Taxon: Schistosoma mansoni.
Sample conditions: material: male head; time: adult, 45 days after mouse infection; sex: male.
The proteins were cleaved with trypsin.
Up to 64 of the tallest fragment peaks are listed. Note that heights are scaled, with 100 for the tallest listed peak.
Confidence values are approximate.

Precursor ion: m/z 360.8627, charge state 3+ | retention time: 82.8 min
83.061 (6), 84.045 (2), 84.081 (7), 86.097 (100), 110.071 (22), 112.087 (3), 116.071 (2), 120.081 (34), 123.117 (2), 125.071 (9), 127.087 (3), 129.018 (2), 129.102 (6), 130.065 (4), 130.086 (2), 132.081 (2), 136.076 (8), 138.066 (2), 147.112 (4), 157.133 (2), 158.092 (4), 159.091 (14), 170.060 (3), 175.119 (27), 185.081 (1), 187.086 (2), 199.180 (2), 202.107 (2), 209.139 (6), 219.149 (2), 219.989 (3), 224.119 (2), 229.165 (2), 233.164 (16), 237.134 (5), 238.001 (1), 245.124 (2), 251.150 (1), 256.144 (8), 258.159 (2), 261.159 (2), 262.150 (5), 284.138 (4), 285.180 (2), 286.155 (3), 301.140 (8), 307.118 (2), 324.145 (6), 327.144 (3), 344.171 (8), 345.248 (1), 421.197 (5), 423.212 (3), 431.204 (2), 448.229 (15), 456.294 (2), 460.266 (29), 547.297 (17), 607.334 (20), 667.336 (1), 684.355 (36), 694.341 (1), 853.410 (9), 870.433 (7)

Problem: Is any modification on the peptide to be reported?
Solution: No, nothing to report.

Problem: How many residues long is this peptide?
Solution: Number of residues: 8.

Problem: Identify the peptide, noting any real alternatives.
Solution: LPWHVWSR (0.99)

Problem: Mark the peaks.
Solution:
m/z 86.097: L/I immonium
m/z 684.355: y5
m/z 175.119: y1
m/z 110.071: H immonium
m/z 547.297: y4
m/z 448.229: y3
m/z 159.091: W immonium
m/z 853.410: y6-NH3
m/z 256.144: int PW-CO
m/z 870.433: y6
m/z 209.139: int HV-CO
m/z 324.145: int WH
m/z 237.134: int HV
m/z 421.197: int PWH
m/z 262.150: y2
m/z 158.092: y1-NH3
m/z 284.138: int PW
m/z 112.087: R-NH3 immonium
m/z 286.155: int VW
m/z 423.212: int WHV
m/z 258.159: int VW-CO
m/z 245.124: y2-NH3
m/z 431.204: y3-NH3
m/z 667.336: y5-NH3

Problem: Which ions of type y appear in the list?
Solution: y1, y2, y3, y4, y5 and y6.

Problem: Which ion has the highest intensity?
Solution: You are looking at L/I immonium at m/z 86.097, which corresponds to the immonium ion of leucine or isoleucine.

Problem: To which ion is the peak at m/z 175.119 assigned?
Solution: For m/z 175.119, the assignment is y1: the last residue (R), charge 1+.

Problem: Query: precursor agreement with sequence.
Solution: The error is -0.2 ppm, given a calculated m/z of 360.8628.